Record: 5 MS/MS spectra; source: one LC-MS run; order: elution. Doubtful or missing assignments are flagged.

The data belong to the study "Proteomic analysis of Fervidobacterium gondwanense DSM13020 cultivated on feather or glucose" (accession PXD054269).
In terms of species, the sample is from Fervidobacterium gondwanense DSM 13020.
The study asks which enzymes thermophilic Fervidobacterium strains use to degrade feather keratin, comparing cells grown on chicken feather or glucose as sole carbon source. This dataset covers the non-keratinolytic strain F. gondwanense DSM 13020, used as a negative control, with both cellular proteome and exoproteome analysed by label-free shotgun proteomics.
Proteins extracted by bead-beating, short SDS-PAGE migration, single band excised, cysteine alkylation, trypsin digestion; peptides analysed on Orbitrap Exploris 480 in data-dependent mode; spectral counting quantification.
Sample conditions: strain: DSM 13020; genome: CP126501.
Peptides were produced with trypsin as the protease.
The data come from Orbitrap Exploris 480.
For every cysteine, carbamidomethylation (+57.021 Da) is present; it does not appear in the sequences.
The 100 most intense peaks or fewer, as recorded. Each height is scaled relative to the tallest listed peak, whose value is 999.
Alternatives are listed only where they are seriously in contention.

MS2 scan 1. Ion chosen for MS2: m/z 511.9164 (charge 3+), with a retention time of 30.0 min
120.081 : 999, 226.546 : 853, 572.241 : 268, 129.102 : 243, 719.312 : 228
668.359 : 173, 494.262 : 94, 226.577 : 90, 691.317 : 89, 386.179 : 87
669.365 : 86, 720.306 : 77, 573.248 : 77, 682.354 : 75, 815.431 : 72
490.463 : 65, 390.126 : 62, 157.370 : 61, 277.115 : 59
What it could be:
1. RNDEGFFETYKK (confidence 90%)
Mods: none; Theoretical neutral mass: 1532.7260 Da; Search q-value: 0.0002
Peak annotations: 668.359 y5 | 815.431 y6 | 386.179 b3 | 572.241 b5 | 719.312 b6 | 129.102 y1-H2O | 691.317 a6 | 120.081 immonium F | 573.248 b5 isotope | 669.365 y5 isotope

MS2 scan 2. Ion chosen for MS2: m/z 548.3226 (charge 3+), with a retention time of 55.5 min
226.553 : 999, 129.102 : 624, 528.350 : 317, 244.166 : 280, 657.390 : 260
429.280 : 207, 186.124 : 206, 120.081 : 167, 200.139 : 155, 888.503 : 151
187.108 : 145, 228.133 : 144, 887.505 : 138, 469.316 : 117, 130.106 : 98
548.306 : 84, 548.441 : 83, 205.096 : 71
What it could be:
1. LKNIFGVDVEVGKPK (confidence 90%)
Mods: none; Theoretical neutral mass: 1641.9454 Da; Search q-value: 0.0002
Peak annotations: 244.166 y2 | 429.280 y4 | 528.350 y5 | 657.390 y6 | 469.316 b4 | 887.505 b8 | 129.102 y1-H2O | 120.081 immonium F | 130.106 y1-H2O isotope | 888.503 b8 isotope

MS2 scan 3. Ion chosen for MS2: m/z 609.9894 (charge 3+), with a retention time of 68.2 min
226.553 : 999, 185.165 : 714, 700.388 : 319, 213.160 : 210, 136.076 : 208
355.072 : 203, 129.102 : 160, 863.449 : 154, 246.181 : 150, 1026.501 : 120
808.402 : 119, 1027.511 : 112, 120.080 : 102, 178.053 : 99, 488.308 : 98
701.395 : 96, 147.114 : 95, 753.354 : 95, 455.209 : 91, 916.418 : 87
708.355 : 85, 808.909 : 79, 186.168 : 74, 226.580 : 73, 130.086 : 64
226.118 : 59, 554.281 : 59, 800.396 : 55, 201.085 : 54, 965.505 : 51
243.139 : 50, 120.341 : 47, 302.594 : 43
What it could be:
1. LVAEFNKYYPDIEVK (confidence 99%)
Mods: none; Theoretical neutral mass: 1826.9455 Da; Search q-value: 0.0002
Peak annotations: 147.114 y1 | 246.181 y2 | 488.308 y4 | 700.388 y6 | 863.449 y7 | 1026.501 y8 | 708.355 y11 2+ | 808.402 y13 2+ | 213.160 b2 | 965.505 b8 | 129.102 y1-H2O | 130.086 y1-NH3 | 185.165 a2 | 201.085 internal AE | 554.281 internal PDIEV | 120.080 immonium F | 136.076 immonium Y | 186.168 a2 isotope | 701.395 y6 isotope | 808.909 y13 2+ isotope | 1027.511 y8 isotope

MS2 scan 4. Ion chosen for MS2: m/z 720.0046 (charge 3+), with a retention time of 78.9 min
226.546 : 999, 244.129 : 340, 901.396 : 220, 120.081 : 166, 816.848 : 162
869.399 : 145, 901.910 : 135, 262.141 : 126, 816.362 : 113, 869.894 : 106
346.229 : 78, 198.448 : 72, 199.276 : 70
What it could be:
1. SGVLGLTDGFSSDM[Oxidation]RDIEDK (confidence 60%)
Peak annotations: 262.141 y2 | 816.362 y14 2+ | 901.396 y16 2+ | 244.129 b3 | 869.399 y16-CH4SO 2+ | 120.081 immonium F | 869.894 y16-CH4SO 2+ isotope

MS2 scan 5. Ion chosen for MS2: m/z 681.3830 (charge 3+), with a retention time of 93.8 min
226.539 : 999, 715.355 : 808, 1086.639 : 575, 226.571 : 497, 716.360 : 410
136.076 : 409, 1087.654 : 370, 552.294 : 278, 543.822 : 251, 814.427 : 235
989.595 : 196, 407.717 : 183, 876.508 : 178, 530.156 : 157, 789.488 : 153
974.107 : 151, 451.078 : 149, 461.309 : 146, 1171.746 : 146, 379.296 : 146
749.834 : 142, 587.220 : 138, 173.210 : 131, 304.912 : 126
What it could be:
1. HGIPFYVAAPLSTIDLSIK (confidence 90%)
Mods: none; Theoretical neutral mass: 2041.1248 Da; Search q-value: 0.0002
Peak annotations: 789.488 y7 | 876.508 y8 | 989.595 y9 | 1086.639 y10 | 543.822 y10 2+ | 552.294 b5 | 715.355 b6 | 814.427 b7 | 407.717 b7 2+ | 136.076 immonium Y | 716.360 b6 isotope